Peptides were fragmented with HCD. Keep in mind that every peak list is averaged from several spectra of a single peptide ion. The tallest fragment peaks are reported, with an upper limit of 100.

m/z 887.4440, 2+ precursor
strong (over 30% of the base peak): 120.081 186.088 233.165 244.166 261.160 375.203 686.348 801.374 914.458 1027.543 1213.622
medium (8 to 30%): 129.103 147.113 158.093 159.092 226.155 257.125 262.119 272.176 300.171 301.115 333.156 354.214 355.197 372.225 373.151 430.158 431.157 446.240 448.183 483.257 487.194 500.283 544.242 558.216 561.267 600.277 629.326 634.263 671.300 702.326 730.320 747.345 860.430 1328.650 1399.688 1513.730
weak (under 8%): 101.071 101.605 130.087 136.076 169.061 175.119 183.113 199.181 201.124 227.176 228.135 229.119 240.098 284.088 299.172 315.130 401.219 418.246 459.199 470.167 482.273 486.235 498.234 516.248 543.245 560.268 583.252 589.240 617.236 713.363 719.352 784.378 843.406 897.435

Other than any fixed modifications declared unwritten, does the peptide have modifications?
No modification to report.

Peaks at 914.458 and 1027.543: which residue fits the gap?
The gap comes to 113.085. The residue that fits is leucine or isoleucine (L/I), residue mass 113.084.

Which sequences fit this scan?
- IFNADWIIDGEQQPK - 0.99

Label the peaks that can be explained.
101.07 [Q immonium] | 120.08 [F immonium] | 129.10 [y1-H2O] | 130.09 [y1-NH3] | 147.11 [y1] | 158.09 [internal NA-CO] | 159.09 [W immonium] | 186.09 [internal NA] | 199.18 [internal II-CO] | 201.12 [internal ID-CO] | 226.16 [y2-H2O] | 227.18 [internal II] | 229.12 [internal ID] | 233.17 [a2] | 244.17 [y2] | 257.13 [internal QQ] | 261.16 [b2] | 262.12 [internal FN] | 272.18 [internal WI-CO] | 300.17 [internal WI] | 301.12 [internal NAD] | 315.13 [internal GEQ] | 333.16 [internal FNA] | 354.21 [y3-H2O] | 355.20 [y3-NH3] | 372.23 [y3] | 373.15 [internal ADW] | 375.20 [b3] | 418.25 [a4] | 430.16 [internal DGEQ] | 446.24 [b4] | 448.18 [internal FNAD] | 482.27 [y4-H2O] | 483.26 [y4-NH3] | 486.24 [internal ADWI] | 487.19 [internal NADW] | 500.28 [y4] | 544.24 [b5-NH3] | 561.27 [b5] | 629.33 [y5] | 686.35 [y6] | 719.35 [a6] | 730.32 [b6-NH3] | 747.35 [b6] | 801.37 [y7] | 843.41 [b7-NH3] | 860.43 [b7] | 897.44 [y8-NH3] | 914.46 [y8] | 1027.54 [y9] | 1213.62 [y10] | 1328.65 [y11] | 1399.69 [y12] | 1513.73 [y13]

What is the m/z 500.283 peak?
At m/z 500.283 the ion is y4, which denotes the last 4 residues (QQPK), charge 1+.

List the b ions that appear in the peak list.
b2, b3, b4, b5, b6 and b7.